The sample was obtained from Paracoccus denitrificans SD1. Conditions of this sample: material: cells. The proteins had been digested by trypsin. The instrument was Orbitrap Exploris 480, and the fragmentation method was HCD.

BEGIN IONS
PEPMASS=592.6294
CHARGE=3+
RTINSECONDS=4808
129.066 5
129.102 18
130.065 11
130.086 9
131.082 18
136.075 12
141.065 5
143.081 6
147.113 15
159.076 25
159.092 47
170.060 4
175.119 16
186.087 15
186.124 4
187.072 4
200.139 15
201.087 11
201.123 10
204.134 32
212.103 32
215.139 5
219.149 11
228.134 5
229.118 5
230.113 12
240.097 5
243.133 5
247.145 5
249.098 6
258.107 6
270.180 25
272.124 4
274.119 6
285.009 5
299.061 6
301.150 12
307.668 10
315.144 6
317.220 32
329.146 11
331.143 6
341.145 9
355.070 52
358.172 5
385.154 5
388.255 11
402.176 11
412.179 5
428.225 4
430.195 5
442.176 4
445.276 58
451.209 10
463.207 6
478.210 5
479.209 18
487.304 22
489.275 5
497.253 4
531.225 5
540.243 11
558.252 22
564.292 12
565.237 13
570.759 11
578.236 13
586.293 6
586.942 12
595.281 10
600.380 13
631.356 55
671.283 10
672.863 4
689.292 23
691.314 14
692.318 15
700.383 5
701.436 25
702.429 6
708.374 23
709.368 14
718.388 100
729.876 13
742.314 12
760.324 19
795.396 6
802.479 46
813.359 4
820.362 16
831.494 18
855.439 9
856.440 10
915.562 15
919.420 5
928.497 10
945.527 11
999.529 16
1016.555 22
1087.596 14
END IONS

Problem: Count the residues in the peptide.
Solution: A total of 18 residues.

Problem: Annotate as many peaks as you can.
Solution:
147.11	y1
204.13	y2
317.22	y3
388.26	y4
445.28	y5
631.36	y6
718.39	y7
1016.56	y10
1087.60	y11
159.08	b2
230.11	b3
301.15	b4
430.20	b5
558.25	b6
689.29	b7
760.32	b8
129.10	y1-H2O
130.09	y1-NH3
186.12	y2-H2O
307.67	y6-NH3^2
700.38	y7-H2O
928.50	y9-NH3
999.53	y10-NH3
141.07	b2-H2O
212.10	b3-H2O
412.18	b5-H2O
540.24	b6-H2O
671.28	b7-H2O
742.31	b8-H2O
813.36	b9-H2O
131.08	a2
129.07	internal GA
143.08	internal AA
186.09	internal AN
200.14	internal NL-CO
201.09	internal AE
201.12	internal LS
228.13	internal NL
240.10	internal EQ-H2O
258.11	internal EQ
272.12	internal AAE
274.12	internal SW
315.14	internal WGA
329.15	internal AEQ
331.14	internal QMA
402.18	internal SWGA
159.09	imm. W

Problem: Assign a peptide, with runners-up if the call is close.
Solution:
* ASAAEQMAANLSWGALGK (prob. 0.99)

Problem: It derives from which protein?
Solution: Protein translocase subunit SecY (secY, A1B048), residues 2 to 19.

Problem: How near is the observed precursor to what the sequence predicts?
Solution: The deviation from the calculated m/z of 592.6297 is -0.5 ppm.